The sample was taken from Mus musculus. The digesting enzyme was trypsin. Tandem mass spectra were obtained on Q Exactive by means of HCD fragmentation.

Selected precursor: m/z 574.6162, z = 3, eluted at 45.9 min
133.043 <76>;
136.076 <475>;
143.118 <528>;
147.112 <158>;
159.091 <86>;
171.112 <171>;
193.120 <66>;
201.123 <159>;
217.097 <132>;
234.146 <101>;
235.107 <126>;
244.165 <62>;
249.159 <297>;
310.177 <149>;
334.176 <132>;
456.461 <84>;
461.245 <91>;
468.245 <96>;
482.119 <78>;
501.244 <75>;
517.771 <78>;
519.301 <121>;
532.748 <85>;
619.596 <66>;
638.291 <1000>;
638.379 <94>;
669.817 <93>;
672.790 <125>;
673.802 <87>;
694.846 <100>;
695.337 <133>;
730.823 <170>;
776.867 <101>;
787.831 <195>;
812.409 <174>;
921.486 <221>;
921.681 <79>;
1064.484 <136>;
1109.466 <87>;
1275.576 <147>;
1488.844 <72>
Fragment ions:
147.112,y(1)
310.177,y(2)
1064.484,y(8)
532.748,y(8)^2
1275.576,y(10)
638.291,y(10)^2
171.112,b(2)
334.176,b(3)
143.118,a(2)
136.076,imm. Y
Likeliest peptide: AVYLPNC(+47.98)DRKGFYK
Conf.: very low, 35%
Observed mass: 1720.827 Da